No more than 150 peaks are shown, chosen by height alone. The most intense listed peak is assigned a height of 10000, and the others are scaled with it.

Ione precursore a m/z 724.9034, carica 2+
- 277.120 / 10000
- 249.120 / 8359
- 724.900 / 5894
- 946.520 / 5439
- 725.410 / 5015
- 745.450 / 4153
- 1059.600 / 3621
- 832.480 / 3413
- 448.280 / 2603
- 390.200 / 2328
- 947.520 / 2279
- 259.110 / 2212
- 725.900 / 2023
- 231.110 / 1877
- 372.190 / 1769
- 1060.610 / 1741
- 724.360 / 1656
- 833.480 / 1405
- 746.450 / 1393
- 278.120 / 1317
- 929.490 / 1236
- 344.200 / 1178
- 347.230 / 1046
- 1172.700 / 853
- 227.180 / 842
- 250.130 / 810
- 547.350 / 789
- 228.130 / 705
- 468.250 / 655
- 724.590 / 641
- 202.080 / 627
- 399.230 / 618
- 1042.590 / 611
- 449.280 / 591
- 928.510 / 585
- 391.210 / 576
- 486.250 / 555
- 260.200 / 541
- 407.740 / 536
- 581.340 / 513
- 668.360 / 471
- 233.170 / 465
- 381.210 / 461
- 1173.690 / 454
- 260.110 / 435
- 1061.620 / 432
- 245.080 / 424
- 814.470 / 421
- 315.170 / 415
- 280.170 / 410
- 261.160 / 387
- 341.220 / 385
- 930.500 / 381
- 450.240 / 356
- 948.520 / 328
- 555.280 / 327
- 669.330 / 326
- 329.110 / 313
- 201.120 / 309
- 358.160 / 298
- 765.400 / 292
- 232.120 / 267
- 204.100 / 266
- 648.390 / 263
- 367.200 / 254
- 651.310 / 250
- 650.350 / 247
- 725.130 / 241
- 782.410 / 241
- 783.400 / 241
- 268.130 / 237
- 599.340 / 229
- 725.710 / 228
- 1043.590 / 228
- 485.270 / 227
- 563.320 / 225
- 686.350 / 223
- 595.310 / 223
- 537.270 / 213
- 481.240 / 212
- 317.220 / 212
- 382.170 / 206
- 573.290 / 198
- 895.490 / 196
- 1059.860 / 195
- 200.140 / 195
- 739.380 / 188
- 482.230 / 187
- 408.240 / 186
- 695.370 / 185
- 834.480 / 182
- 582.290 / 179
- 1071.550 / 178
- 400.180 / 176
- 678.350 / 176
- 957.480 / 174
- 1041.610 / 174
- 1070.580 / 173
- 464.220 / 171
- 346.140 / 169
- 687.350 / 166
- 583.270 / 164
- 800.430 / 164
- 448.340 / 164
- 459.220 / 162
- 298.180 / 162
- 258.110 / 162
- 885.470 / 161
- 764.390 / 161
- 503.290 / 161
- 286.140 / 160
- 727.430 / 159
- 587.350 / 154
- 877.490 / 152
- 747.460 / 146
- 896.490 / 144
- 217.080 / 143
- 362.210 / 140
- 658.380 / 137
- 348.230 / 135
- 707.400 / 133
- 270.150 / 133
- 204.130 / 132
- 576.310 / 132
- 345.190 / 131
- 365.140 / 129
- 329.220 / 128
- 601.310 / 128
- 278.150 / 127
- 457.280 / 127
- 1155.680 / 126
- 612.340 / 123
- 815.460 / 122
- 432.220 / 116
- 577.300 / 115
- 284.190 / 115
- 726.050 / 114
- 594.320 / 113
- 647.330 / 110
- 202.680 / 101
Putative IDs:
- EFILNSPTVTSIK	0.99
Chemical formula: C66H109N15O21; Monoisotopic mass: 1447.7922 Da; Share of listed intensity explained: 61%; Bond coverage: 10 of 12; Source protein: Peroxisomal acyl-coenzyme A oxidase 1 (Acox1, P07872); Organism: Rattus norvegicus; Precursor neutral mass: 1447.792 Da; Specificity: one end was not made by the enzyme; Order not fixed by the main ion series: E1-F2, I12-K13
Peaks accounted for: 260.200: y2, 347.230: y3, 448.280: y4, 547.350: y5, 648.390: y6, 745.450: y7, 832.480: y8, 946.520: y9, 1059.600: y10, 1172.700: y11, 277.120: b2, 390.200: b3, 503.290: b4, 329.220: y3-H2O, 727.430: y7-H2O, 814.470: y8-H2O, 815.460: y8-NH3, 407.740: y8-H2O++, 928.510: y9-H2O, 929.490: y9-NH3, 1041.610: y10-H2O, 1042.590: y10-NH3, 1155.680: y11-NH3, 259.110: b2-H2O, 372.190: b3-H2O, 485.270: b4-H2O, 686.350: b6-H2O, 783.400: b7-H2O, 249.120: a2, 362.210: a3, 261.160: internal FI, 268.130: internal SPT-H2O, 286.140: internal SPT, 298.180: internal PTV, 315.170: internal LNS, 341.220: internal ILN, 599.340: internal PTVTSI, 348.230: y3 isotope, 408.240: y8-H2O++ isotope, 449.280: y4 isotope, 687.350: b6-H2O isotope, 746.450: y7 isotope, 747.460: y7 2nd isotope, 833.480: y8 isotope, 834.480: y8 2nd isotope, 930.500: y9-NH3 isotope, 947.520: y9 isotope, 948.520: y9 2nd isotope, 1043.590: y10-NH3 isotope, 1060.610: y10 isotope, 1061.620: y10 2nd isotope

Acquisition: Sample origin: Rattus norvegicus. Proteins were cut into peptides with trypsin. The instrument in this experiment was Q Exactive HF-X.